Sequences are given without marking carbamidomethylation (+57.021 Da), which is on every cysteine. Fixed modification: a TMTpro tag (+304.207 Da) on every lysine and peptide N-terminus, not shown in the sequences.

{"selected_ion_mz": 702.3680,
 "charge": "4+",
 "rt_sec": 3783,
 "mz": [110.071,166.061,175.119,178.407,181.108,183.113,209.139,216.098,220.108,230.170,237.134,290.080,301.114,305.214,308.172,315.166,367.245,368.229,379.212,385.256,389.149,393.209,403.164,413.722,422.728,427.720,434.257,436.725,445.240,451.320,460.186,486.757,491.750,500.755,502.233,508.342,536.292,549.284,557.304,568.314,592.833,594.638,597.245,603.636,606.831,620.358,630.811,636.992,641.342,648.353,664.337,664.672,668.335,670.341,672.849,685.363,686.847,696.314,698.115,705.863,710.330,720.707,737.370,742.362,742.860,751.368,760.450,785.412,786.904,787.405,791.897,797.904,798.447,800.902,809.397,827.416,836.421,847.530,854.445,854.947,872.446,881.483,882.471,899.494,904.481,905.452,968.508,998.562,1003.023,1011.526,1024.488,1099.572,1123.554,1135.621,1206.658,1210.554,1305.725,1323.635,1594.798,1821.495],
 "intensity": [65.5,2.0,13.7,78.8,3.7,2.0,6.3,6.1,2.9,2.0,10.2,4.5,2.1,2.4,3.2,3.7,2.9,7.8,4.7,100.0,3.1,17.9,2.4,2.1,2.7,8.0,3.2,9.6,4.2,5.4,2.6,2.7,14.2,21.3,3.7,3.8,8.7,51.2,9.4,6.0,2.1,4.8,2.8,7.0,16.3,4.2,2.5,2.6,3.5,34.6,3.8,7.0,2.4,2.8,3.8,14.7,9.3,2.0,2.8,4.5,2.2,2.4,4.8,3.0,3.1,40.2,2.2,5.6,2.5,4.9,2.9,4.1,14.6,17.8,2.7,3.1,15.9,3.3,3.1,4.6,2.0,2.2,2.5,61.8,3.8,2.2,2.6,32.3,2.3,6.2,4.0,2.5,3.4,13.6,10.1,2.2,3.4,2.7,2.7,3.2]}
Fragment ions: 110.071 = H immonium | 175.119 = y1+ | 209.139 = internal VH-CO | 216.098 = internal SQ | 237.134 = internal VH | 290.080 = internal CE | 301.114 = internal QGD | 305.214 = whole tag | 308.172 = internal VAH | 315.166 = internal SQV | 367.245 = y3-H2O+ | 368.229 = y3-NH3+ | 379.212 = y10+++ | 385.256 = y3+ | 389.149 = internal CEV | 393.209 = b4++ | 403.164 = internal ICE | 427.720 = b5-H2O++ | 434.257 = b1+ | 436.725 = b5++ | 460.186 = internal CEVA | 491.750 = b6-H2O++ | 500.755 = b6++ | 502.233 = internal VICE | 549.284 = b2+ | 557.304 = y5+ | 568.314 = y10++ | 603.636 = b13+++ | 606.831 = b8++ | 620.358 = a3+ | 648.353 = b3+ | 668.335 = y6-NH3+ | 670.341 = b15+++ | 685.363 = y6+ | 686.847 = b9++ | 698.115 = p-NH3++++ | 742.362 = b10-H2O++ | 742.860 = b10-NH3++ | 751.368 = b10++ | 785.412 = b4+ | 791.897 = b11-H2O++ | 797.904 = y14++ | 798.447 = y7+ | 800.902 = b11++ | 827.416 = b12-H2O++ | 836.421 = b12++ | 854.445 = y15++ | 854.947 = y15++ isotope | 872.446 = b5+ | 881.483 = y8-H2O+ | 882.471 = y8-NH3+ | 899.494 = y8+ | 998.562 = y9+ | 1011.526 = y18++ | 1099.572 = b7+ | 1135.621 = y10+ | 1206.658 = y11+ | 1305.725 = y12+ | 1594.798 = y14+
Proposed peptide: EDVHSQVICEVAHVTLQGDPLR, 0.99
Formula: C114[13C]7H197N33[15N]2O39S
Bonds covered: 19 of 21
Order not fixed by the main ion series: G18-D19, P20-L21

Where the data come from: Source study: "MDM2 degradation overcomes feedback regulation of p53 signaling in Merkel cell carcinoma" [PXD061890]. The sample material stems from Homo sapiens. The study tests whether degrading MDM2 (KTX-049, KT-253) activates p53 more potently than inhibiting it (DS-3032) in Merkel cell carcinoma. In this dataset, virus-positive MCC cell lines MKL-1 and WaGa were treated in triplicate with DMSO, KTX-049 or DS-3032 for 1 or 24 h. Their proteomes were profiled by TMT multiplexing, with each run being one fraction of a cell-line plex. Digestion of the proteins employed trypsin. Acquisition: HCD on Orbitrap Fusion Lumos.